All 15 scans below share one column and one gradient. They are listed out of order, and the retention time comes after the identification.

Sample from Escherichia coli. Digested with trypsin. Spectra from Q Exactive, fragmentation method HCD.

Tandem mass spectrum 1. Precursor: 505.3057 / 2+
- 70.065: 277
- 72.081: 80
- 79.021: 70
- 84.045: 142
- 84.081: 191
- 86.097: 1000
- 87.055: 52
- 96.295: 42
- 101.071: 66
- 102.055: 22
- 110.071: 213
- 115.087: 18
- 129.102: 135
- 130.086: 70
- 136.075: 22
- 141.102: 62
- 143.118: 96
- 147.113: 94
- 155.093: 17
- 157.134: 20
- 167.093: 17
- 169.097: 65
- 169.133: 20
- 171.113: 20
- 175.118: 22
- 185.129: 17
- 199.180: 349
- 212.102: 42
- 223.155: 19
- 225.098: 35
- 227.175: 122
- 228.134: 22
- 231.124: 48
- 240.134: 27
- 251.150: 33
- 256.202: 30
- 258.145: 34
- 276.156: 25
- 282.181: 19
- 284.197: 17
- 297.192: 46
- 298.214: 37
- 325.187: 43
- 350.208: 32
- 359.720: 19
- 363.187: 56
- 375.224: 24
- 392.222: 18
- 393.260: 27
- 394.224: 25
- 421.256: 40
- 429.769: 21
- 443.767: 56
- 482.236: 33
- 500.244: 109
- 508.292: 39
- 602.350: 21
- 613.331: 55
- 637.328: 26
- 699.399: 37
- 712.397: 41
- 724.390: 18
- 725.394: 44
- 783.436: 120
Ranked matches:
  IIAVIHSEK - 99%
Peaks accounted for: imm L/I 86.10; a2 199.18; imm H 110.07; imm K-NH3 84.08; imm E-H2O 84.05; y1-H2O 129.10; b2 227.18; y7 783.44; y4 500.24; int AV-CO 143.12; y1 147.11; imm V 72.08; y1-NH3 130.09; y3 363.19; y5 613.33; y6 712.40; int AVIH 421.26; b3 298.21; int HS 225.10; y2-H2O 258.15; y4-H2O 482.24; int IH 251.15; y2 276.16; imm E 102.06; int AV 171.11; int IA-CO 157.13; int IH-CO 223.16; y7 2+ 392.22; int IA 185.13; int IAV 284.20
RT: 24.3 min

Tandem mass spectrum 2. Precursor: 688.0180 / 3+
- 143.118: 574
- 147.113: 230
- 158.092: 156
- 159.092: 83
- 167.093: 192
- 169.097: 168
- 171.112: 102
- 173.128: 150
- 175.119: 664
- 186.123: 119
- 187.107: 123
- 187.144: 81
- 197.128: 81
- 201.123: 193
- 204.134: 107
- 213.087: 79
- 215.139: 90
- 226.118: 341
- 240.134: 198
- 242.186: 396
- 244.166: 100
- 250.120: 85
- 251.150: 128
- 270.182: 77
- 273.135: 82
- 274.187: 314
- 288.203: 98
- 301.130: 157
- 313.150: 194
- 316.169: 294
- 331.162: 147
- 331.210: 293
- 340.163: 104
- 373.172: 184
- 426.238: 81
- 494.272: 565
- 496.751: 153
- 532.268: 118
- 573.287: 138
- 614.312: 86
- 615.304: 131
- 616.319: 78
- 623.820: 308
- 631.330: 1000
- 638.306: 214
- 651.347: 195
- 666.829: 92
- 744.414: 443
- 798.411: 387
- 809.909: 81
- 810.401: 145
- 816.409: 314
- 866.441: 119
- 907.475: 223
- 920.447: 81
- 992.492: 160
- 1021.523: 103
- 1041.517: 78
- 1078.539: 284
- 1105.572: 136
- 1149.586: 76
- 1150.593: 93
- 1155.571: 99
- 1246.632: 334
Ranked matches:
  GSVSLKEDPAGNYIHYGVR - 99%
Peaks accounted for: y5 631.33; y1 175.12; y4 494.27; y6 744.41; int LK 242.19; b8-H2O 798.41; b3-H2O 226.12; y11 1246.63; b8 816.41; y2 274.19; y11 2+ 623.82; y5 2+ 316.17; y3 331.21; y9 1078.54; y7 907.48; b4-H2O 313.15; int SL 201.12; int KED 373.17; int PA 169.10; int HY 301.13; y1-NH3 158.09; int SL-CO 173.13; b4 331.16; y11-NH3 2+ 615.30; int IH 251.15; int SV 187.11; y15 2+ 866.44; int PAGN 340.16; y8 1021.52; b12 1155.57; y10 iso1 1150.59; y5-NH3 614.31; int HY-CO 273.14; b5-H2O 426.24; y14 2+ 809.91; int DP 213.09; b11 1041.52; y10 1149.59
RT: 38.5 min

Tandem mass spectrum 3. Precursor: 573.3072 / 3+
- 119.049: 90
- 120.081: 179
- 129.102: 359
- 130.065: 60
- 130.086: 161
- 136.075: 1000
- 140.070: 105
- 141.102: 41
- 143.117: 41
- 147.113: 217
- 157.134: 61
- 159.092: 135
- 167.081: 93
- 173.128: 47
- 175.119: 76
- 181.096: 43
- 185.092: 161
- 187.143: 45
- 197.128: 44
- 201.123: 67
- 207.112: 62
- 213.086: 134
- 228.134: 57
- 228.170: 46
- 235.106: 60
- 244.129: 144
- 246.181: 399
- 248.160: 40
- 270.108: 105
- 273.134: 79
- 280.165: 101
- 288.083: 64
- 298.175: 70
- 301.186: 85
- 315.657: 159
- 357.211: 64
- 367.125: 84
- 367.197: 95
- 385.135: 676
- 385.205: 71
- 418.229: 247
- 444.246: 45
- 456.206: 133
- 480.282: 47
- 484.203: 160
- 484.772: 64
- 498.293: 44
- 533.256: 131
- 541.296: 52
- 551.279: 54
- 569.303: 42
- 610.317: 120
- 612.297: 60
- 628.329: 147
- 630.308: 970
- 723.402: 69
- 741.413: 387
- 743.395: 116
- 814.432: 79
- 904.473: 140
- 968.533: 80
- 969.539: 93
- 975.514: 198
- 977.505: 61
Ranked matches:
  KDPSLSLYAIPDGDVK - 99%
Peaks accounted for: imm Y 136.08; y6 630.31; int PDGD 385.14; y2 246.18; b7 741.41; y1-H2O 129.10; y4 418.23; y1 147.11; b9 975.51; int PS 185.09; y1-NH3 130.09; int PDGDV 484.20; y6 2+ 315.66; b6 628.33; b2 244.13; b8 904.47; int DP 213.09; y5 533.26; b6-H2O 610.32; y7 743.40; int PDG 270.11; int PSL-H2O 280.17; int PS-H2O 167.08; y8 814.43; int PSLS 385.21; int PSL 298.18; b7-H2O 723.40; int SL 201.12; int DGD 288.08; int YA-CO 207.11; y6-H2O 612.30; int YA 235.11; b5 541.30; int SL-CO 173.13; y2-H2O 228.17; int PSLSL 498.29
RT: 52.4 min

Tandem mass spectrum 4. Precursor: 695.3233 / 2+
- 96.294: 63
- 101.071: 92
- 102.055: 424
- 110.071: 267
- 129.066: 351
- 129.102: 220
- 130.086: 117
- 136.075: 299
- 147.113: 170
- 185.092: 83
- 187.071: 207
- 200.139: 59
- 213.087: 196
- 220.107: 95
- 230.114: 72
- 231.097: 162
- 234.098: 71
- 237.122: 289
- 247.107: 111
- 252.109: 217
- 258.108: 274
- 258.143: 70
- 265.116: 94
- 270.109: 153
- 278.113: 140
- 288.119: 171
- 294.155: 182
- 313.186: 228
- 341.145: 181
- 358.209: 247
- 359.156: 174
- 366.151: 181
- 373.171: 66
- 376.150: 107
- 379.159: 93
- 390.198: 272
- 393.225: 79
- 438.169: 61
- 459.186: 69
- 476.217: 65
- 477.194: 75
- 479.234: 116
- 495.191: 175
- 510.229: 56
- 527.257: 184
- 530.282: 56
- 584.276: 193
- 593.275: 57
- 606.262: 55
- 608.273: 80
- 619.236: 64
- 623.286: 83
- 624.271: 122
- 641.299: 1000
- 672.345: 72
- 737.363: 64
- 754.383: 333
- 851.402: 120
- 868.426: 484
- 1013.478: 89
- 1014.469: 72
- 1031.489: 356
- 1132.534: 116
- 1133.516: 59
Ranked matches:
  AGETYNIGGHNEK - 99%
Peaks accounted for: y6 641.30; y8 868.43; imm E 102.06; y9 1031.49; b2 129.07; y7 754.38; imm Y 136.08; int TY-CO 237.12; b3 258.11; y3 390.20; imm H 110.07; y1-H2O 129.10; int HN 252.11; int GE 187.07; int ET-H2O 213.09; y5 584.28; y4 527.26; b4-H2O 341.15; int GGHN 366.15; b4 359.16; int GET 288.12; y1 147.11; int ET 231.10; int GET-H2O 270.11; int YN 278.11; y6-NH3 624.27; y8-NH3 851.40; y1-NH3 130.09; y10 1132.53; int TY-H2O 247.11; int TY 265.12; int TYN 379.16; a2 101.07; y9-H2O 1013.48; y6-H2O 623.29; a3 230.11; y9-NH3 1014.47; y2-H2O 258.14; y3-NH3 373.17; b6-NH3 619.24; y7-NH3 737.36; int GHNE 438.17; y4-NH3 510.23
RT: 18.8 min

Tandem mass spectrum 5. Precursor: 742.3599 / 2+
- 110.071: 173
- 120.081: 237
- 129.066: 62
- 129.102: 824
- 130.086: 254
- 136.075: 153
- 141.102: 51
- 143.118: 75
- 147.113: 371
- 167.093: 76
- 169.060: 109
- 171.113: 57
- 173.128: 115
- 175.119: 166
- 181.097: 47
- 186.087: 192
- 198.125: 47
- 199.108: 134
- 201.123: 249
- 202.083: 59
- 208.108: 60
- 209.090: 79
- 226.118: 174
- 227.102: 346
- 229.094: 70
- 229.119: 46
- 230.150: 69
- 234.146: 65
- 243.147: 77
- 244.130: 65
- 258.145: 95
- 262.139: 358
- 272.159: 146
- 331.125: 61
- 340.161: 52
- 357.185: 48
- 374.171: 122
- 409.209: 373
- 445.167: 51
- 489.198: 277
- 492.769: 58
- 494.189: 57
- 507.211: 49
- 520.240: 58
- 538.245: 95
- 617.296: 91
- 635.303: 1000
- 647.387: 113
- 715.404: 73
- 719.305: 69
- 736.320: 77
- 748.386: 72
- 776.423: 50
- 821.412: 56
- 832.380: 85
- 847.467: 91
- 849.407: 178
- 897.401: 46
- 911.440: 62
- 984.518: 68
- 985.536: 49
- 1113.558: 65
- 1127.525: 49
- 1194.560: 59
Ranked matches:
  KNNSEYIPEFDK - 99%
Peaks accounted for: y5 635.30; y1-H2O 129.10; y3 409.21; y1 147.11; y2 262.14; int PE 227.10; int PEFD 489.20; y1-NH3 130.09; imm F 120.08; b7 849.41; b2-NH3 226.12; imm Y 136.08; int PE-CO 199.11; int PEF 374.17; y4 538.25; y5-H2O 617.30; b7-NH3 832.38; int PE-H2O 209.09; b6 736.32; b2 243.15; y6 748.39; int NN 229.09; b6-NH3 719.31; y2-H2O 244.13; y7 911.44; int NSE 331.13; int NS 202.08; y4-H2O 520.24; int NSEY 494.19; a7 821.41; b3-NH3 340.16; int NNSE 445.17; y9 1127.53; b3 357.19
Likely also present: TVAVEHAEPVYLR/2 at m/z 742.40, with y1 175.12; b2 201.12; b3 272.16; y5 647.39; y7 847.47; y8 984.52
RT: 32.9 min

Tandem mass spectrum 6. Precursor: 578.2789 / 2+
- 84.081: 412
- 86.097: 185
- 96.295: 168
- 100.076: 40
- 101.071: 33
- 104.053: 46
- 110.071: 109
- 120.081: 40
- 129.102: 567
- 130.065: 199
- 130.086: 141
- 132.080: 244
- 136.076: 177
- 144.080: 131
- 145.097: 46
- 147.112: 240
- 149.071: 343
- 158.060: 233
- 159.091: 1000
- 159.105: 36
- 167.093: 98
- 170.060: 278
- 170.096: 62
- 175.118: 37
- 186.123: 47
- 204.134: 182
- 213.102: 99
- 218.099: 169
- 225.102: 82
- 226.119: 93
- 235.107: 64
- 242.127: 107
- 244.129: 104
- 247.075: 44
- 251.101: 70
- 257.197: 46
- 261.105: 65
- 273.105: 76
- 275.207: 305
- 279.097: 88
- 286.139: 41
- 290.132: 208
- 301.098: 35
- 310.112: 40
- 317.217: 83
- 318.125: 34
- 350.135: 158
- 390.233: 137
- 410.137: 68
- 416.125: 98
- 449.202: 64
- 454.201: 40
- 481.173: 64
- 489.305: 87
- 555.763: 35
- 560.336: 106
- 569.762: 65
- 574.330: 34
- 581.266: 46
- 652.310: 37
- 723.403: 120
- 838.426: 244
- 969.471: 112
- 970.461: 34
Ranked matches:
  WMDYAVDKK - 99%
Peaks accounted for: imm W 159.09; y1-H2O 129.10; imm K-NH3 84.08; y2 275.21; y7 838.43; y1 147.11; a2 290.13; imm Y 136.08; int DYA 350.14; y1-NH3 130.09; y3 390.23; y6 723.40; y8 969.47; y5 560.34; y4 489.31; int MDY 410.14; prec-NH3 2+ 569.76; int DYAV 449.20; int MDYA 481.17; imm M 104.05; y2-H2O 257.20; int AVD 286.14; b2 318.13
RT: 28.5 min

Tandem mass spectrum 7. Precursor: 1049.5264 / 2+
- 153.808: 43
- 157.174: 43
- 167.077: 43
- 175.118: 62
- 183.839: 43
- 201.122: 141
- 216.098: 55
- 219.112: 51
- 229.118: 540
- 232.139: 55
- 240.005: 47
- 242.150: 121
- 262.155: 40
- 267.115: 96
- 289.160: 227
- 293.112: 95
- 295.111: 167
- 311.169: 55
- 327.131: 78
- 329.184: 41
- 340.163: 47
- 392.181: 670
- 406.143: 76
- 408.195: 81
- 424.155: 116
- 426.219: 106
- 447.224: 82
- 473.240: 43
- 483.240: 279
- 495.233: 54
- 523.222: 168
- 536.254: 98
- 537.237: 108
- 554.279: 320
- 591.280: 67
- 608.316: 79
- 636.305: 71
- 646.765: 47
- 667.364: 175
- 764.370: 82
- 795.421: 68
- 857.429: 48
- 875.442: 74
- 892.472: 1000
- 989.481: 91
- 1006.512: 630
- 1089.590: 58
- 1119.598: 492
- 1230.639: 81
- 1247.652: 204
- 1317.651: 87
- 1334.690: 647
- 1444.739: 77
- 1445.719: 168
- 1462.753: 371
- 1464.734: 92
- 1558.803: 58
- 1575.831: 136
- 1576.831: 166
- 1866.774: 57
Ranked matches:
  VEYMLQSQINPQLAGHGGR - 99%
Peaks accounted for: y9 892.47; b3 392.18; y13 1334.69; y10 1006.51; b2 229.12; y11 1119.60; y14 1462.75; y6 554.28; y5 483.24; y3 289.16; y12 1247.65; y7 667.36; b4 523.22; y14-NH3 1445.72; int YM 295.11; y15 iso1 1576.83; a2 201.12; y15 1575.83; int LQ 242.15; int EYM 424.16; int EYML 537.24; y4 426.22; int YMLQ 536.25; int YM-CO 267.12; int EY 293.11; y10-NH3 989.48; y13-NH3 1317.65; b6 764.37; int YML 408.20; y12-NH3 1230.64; y14-H2O 1444.74; int EYM-H2O 406.14; y9-NH3 875.44; b5 636.31; y8 795.42; y1 175.12; y15-NH3 1558.80; int LQS-H2O 311.17; int QS 216.10; y2 232.14; int NPQ 340.16; int LQS 329.18
RT: 45.4 min

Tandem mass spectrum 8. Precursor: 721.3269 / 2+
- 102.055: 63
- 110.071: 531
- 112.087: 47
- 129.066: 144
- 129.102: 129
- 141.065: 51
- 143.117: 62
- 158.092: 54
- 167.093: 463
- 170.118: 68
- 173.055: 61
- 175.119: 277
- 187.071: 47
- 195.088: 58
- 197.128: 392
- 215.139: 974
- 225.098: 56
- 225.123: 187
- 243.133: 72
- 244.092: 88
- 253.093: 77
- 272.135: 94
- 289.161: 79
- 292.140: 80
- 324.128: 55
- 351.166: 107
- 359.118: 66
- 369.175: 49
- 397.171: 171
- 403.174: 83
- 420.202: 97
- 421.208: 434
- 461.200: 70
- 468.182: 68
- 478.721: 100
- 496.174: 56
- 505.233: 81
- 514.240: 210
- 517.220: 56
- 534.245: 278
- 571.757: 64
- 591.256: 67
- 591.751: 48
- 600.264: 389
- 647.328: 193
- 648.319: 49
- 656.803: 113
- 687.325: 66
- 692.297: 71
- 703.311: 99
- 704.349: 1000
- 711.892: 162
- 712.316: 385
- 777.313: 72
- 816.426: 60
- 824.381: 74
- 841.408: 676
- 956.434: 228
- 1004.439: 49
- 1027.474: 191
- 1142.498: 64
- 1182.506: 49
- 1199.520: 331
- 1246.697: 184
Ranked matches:
  EIGDADHGLNMNR - 99%
Peaks accounted for: y6 704.35; a2 215.14; y7 841.41; imm H 110.07; int HG-CO 167.09; y7 2+ 421.21; y11 2+ 600.26; prec-H2O 2+ 712.32; y11 1199.52; y4 534.25; y1 175.12; y8 956.43; y9 2+ 514.24; y5 647.33; y9 1027.47; b2-H2O 225.12; b4-H2O 397.17; y12 2+ 656.80; y8 2+ 478.72; y3 420.20; y2-NH3 272.14; int GDA 244.09; y3-NH3 403.17; y9-H2O 2+ 505.23; y2 289.16; int DH 253.09; y7-NH3 824.38; b8-H2O 777.31; b2 243.13; y11-H2O 2+ 591.26; int GDAD 359.12; y6-NH3 687.33; y10 2+ 571.76; y10 1142.50; a1 102.06; int GD 173.06; int HG 195.09; int DH-CO 225.10; y4-NH3 517.22; int ADH 324.13; y1-NH3 158.09; b10-H2O 1004.44; y11-NH3 2+ 591.75; imm R-NH3 112.09; int DA 187.07
RT: 27.0 min

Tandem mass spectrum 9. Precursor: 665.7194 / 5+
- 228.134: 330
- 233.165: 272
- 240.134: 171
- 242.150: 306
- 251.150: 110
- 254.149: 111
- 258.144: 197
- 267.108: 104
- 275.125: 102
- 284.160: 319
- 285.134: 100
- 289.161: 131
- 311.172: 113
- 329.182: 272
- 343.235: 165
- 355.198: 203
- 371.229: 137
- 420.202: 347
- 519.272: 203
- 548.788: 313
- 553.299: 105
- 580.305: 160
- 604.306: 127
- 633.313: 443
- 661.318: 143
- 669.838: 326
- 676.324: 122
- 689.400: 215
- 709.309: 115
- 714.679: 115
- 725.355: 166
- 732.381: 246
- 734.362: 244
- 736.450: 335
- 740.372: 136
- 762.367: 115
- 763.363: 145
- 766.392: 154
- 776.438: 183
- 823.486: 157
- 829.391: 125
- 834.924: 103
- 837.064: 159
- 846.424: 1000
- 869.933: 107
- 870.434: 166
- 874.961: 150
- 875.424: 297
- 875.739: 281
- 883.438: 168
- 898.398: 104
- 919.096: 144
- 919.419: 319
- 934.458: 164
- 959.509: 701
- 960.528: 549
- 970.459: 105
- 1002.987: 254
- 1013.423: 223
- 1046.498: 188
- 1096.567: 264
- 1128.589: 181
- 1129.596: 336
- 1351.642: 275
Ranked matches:
  TNLAGLMDGYFHHEASIEGGQHLNVNVMNR - 99%
Peaks accounted for: y7 846.42; y8 959.51; y5 633.31; y3 420.20; int NL 228.13; y12 2+ 669.84; y9 2+ 548.79; int LAG 242.15; b3 329.18; y9 1096.57; y18 2+ 1002.99; y6 732.38; y13 2+ 734.36; y4 519.27; y13-H2O 2+ 725.36; y16 2+ iso1 870.43; y17 2+ 934.46; y22 3+ 837.06; y12-NH3 2+ 661.32; y2 289.16; y10-NH3 2+ 604.31; y19 3+ 714.68; b3-H2O 311.17; int HL 251.15; y16 2+ 869.93; b6-NH3 553.30; int HE 267.11; int HH 275.13; int FH 285.13
RT: 62.6 min

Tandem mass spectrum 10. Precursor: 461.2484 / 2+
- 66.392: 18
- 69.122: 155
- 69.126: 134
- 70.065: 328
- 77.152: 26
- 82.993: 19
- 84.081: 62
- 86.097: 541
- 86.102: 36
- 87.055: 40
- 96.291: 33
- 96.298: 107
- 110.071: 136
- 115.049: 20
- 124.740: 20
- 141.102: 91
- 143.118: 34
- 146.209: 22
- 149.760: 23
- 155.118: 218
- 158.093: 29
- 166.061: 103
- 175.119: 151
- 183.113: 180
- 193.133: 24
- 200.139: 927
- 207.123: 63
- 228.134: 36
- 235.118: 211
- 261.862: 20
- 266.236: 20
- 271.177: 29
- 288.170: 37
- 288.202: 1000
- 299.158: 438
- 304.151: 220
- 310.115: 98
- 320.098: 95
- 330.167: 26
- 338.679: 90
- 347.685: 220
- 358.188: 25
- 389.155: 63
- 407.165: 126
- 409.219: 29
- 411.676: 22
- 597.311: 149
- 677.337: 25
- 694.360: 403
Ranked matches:
  NIPHGDIR - 95%
Peaks accounted for: y2 288.20; a2 200.14; imm L/I 86.10; y5 2+ 299.16; y6 694.36; imm P 70.07; y6 2+ 347.69; int PH 235.12; y1 175.12; y5 597.31; imm H 110.07; int PHGD 407.17; int HGD 310.12; y6-H2O 2+ 338.68; int PH-CO 207.12; a1 87.06; b2 228.13; y1-NH3 158.09; y2-NH3 271.18; y6-NH3 677.34
RT: 19.1 min

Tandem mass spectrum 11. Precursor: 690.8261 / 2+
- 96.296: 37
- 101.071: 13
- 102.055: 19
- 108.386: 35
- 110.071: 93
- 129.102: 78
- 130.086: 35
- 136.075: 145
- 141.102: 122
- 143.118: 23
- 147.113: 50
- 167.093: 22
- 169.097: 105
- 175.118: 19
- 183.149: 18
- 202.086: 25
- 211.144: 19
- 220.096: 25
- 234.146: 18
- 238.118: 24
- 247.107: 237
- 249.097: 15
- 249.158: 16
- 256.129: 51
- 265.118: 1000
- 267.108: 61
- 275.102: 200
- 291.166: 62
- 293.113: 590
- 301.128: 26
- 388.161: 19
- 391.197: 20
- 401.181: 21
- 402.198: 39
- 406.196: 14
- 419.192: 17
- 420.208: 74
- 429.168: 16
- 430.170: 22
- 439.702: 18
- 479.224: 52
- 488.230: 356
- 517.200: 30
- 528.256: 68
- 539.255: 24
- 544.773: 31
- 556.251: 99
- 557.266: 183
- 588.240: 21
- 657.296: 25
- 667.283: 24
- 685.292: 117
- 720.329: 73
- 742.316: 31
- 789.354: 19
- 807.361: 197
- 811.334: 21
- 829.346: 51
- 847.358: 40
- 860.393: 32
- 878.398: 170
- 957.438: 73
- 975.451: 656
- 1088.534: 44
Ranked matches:
  EYLPASYHEGSK - 99%
Peaks accounted for: a2 265.12; y9 975.45; b2 293.11; y9 2+ 488.23; b2-H2O 275.10; y7 807.36; y5 557.27; y8 878.40; imm Y 136.08; int PA-CO 141.10; int PASYHE 685.29; int PA 169.10; int PASYH 556.25; imm H 110.07; y1-H2O 129.10; y4 420.21; y6 720.33; y9-H2O 957.44; y3 291.17; int HE 267.11; y9-H2O 2+ 479.22; int PAS 256.13; y1 147.11; y10 1088.53; y4-H2O 402.20; y1-NH3 130.09; y8-H2O 860.39; y10 2+ 544.77; int SYHE 517.20; int YH 301.13; y5-H2O 539.26; int PAS-H2O 238.12; int YHE 430.17; a1 102.06; int SYH 388.16; int LP 211.14; y7-H2O 789.35; y8 2+ 439.70; y2 234.15; int LP-CO 183.15; int PASY 419.19; int HE-H2O 249.10; b3 406.20
RT: 24.7 min

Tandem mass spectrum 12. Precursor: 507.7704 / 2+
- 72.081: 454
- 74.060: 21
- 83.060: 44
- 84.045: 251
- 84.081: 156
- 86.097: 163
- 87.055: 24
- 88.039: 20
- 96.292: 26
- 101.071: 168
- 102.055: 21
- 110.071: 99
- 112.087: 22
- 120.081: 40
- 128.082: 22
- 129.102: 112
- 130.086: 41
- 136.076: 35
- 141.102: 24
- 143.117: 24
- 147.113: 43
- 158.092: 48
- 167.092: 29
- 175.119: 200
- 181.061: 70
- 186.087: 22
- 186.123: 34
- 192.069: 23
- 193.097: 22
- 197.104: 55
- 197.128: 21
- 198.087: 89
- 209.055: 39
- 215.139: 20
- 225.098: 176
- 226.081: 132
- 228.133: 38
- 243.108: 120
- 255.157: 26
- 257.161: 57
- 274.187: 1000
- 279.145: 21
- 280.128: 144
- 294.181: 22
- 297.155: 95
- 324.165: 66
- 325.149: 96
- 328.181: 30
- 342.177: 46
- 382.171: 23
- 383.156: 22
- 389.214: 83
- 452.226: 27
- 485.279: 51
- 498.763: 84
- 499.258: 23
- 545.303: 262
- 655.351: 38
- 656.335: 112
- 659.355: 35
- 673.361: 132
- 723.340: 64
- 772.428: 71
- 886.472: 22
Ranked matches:
  QNVQGVDVR - 99%
Peaks accounted for: y2 274.19; imm V 72.08; y5 545.30; imm Q-NH3 84.05; y1 175.12; b2-H2O 225.10; a1 101.07; y6 673.36; b2-NH3 226.08; b2 243.11; y6-NH3 656.34; b3-NH3 325.15; prec-H2O 2+ 498.76; y3 389.21; y7 772.43; b3-H2O 324.17; b7-H2O 723.34; y2-NH3 257.16; y1-NH3 158.09; b3 342.18; y6-H2O 655.35; int VQ 228.13; y6-H2O 2+ 328.18; b4-H2O 452.23; imm N 87.06; prec-NH3 2+ 499.26; int QG 186.09; y8 886.47; imm R-NH3 112.09; imm D 88.04
RT: 22.2 min

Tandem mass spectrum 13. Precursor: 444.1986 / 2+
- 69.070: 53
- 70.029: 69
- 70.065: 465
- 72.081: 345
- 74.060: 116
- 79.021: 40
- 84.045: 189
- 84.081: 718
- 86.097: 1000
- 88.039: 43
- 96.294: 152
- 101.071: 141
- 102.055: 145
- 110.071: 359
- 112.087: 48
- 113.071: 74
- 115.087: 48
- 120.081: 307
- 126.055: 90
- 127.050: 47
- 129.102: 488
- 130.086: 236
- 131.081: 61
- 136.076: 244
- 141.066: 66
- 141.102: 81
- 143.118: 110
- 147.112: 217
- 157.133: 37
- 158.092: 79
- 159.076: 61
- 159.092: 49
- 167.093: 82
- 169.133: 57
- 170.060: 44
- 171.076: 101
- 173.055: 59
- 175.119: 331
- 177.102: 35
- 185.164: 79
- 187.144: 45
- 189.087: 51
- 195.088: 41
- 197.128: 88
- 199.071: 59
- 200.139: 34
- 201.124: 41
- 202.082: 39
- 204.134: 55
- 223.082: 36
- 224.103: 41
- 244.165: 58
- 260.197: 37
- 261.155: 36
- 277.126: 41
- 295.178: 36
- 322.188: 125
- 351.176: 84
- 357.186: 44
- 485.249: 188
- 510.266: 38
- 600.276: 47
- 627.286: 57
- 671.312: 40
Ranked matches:
  ESADYFR - 99%
Peaks accounted for: y1 175.12; imm F 120.08; imm Y 136.08; imm E-H2O 84.05; y3 485.25; a1 102.06; y2 322.19; y1-NH3 158.09; b2-H2O 199.07; a2 189.09; imm R-NH3 112.09; y4 600.28; imm D 88.04; y5 671.31
RT: 26.7 min

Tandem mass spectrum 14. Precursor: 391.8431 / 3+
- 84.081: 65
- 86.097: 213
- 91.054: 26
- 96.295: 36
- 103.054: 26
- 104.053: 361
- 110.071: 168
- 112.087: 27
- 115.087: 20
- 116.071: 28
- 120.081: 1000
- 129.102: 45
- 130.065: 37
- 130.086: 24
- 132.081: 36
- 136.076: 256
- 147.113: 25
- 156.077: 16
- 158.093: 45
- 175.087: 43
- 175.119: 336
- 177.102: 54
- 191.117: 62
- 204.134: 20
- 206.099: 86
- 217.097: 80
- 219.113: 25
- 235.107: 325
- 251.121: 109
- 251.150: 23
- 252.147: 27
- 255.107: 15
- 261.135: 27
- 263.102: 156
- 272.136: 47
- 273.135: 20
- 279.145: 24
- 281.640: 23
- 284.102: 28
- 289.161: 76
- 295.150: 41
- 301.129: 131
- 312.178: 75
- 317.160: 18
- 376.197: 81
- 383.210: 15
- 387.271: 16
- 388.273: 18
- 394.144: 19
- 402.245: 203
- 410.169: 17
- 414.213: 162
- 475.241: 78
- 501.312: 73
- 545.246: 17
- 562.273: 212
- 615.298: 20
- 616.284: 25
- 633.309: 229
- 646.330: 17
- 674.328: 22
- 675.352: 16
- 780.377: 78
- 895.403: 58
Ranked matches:
  MFDFASYHR - 99%
Peaks accounted for: imm F 120.08; imm M 104.05; y1 175.12; int FD-CO 235.11; imm Y 136.08; y5 633.31; y4 562.27; imm H 110.07; int FD 263.10; a2 251.12; y3 475.24; y6 780.38; y2 312.18; int FA-CO 191.12; y7 895.40; y1-NH3 158.09; y2-NH3 295.15; imm R-NH3 112.09; int FA 219.11; y5-NH3 616.28; y4 2+ 281.64; y5-H2O 615.30; b3 394.14; y5 2+ 317.16; y4-NH3 545.25; int FDF 410.17
Likely also present: YHLPYVLNR/3 at m/z 392.22, with y2 289.16; b2 301.13; y3 402.25; b3 414.21; y4 501.31; b5 674.33
RT: 41.2 min

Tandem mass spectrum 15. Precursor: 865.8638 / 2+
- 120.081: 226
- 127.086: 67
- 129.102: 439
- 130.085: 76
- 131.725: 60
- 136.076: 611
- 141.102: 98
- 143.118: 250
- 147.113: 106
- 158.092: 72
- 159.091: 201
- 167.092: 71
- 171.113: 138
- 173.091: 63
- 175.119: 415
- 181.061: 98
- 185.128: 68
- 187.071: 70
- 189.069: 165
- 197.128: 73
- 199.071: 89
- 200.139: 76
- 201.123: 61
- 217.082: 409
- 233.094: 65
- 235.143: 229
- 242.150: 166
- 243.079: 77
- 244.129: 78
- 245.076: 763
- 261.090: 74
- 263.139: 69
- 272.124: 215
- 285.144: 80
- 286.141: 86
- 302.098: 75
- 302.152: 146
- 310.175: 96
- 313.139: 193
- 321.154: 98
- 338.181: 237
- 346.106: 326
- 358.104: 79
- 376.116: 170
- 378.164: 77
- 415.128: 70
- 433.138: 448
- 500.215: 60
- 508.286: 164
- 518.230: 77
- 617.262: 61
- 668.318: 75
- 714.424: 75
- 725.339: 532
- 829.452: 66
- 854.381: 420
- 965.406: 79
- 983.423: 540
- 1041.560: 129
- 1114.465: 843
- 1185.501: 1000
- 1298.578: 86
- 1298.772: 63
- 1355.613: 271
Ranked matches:
  DEMGLAMEEGC[Carbamidomethyl]GIYR - 99%
Peaks accounted for: y10 1185.50; y9 1114.47; b2 245.08; imm Y 136.08; y8 983.42; y6 725.34; b4 433.14; y7 854.38; y1 175.12; a2 217.08; y12 1355.61; int GL-CO 143.12; y2 338.18; b3 376.12; int GLA 242.15; int MG 189.07; y4 508.29; int MGL 302.15; int GL 171.11; y2-NH3 321.15; y11 1298.58; b3-H2O 358.10; y8-H2O 965.41; int EM-H2O 243.08; y5 668.32; int EM 261.09; y1-NH3 158.09; b4-H2O 415.13; int EG 187.07; int LA 185.13; int EM-CO 233.09; b6 617.26
RT: 61.2 min